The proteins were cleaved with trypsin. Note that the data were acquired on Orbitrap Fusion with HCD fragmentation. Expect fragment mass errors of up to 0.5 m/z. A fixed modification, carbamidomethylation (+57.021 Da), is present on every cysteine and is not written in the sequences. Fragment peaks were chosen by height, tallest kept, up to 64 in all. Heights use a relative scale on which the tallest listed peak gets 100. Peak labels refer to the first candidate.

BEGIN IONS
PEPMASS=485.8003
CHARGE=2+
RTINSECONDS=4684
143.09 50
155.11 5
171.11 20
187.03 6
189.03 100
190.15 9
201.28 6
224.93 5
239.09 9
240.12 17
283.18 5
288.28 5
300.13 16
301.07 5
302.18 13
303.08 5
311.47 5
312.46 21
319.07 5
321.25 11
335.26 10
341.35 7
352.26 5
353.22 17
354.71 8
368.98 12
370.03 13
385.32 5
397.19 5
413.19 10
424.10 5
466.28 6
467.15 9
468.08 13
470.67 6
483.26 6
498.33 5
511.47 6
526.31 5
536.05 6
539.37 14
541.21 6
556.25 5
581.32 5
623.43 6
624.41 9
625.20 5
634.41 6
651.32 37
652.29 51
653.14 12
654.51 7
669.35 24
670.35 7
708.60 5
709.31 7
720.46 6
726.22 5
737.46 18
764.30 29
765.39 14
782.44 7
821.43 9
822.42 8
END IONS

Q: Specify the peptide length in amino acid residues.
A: Residues: 9.

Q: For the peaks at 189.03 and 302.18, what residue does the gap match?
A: The gap equals 113.15 and corresponds to leucine or isoleucine (L/I), which has a residue mass of 113.08.

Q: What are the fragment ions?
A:
171.11  y2-H2O
189.03  y2
239.09  b2-H2O
240.12  b2-NH3
302.18  y3
335.26  b6 2+
352.26  b3-H2O
353.22  b3-NH3
370.03  b3
467.15  b4-H2O
539.37  b5-NH3
556.25  b5
651.32  b6-H2O
652.29  b6-NH3
653.14  b6-NH3 iso1
669.35  b6
670.35  b6 iso1
764.30  b7-H2O
782.44  b7
821.43  b8-H2O

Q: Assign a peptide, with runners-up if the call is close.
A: QKIDALLGL - 99%